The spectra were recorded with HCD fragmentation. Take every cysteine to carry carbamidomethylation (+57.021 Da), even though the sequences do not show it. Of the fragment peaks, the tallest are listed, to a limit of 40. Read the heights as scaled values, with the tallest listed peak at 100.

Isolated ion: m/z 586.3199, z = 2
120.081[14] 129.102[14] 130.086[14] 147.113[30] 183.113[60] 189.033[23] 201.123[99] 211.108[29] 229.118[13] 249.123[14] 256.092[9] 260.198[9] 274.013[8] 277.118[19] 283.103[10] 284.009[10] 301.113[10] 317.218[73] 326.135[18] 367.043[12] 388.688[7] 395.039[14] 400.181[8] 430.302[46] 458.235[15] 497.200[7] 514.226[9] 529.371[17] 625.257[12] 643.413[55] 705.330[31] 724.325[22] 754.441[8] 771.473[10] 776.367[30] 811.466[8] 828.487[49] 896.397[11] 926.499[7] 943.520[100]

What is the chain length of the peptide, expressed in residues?
11 residues.

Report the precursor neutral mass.
1170.625 Da, where the mass equals 2 times (m/z − 1.00728).

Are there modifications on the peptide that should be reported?
The answer is no.

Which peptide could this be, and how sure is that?
EVDGQNVIGLK (prob. 99%)

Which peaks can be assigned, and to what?
129.102 (y1-H2O); 130.086 (y1-NH3); 147.113 (y1); 201.123 (a2); 211.108 (b2-H2O); 229.118 (b2); 260.198 (y2); 301.113 (internal-DGQ); 317.218 (y3); 326.135 (b3-H2O); 400.181 (internal-VDGQ); 430.302 (y4); 529.371 (y5); 625.257 (b6-H2O); 643.413 (y6); 724.325 (b7-H2O); 754.441 (y7-NH3); 771.473 (y7); 811.466 (y8-NH3); 828.487 (y8); 926.499 (y9-NH3); 943.520 (y9)

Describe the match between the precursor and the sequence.
A theoretical m/z of 586.3195 puts the error at +0.7 ppm.

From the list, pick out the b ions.
b2.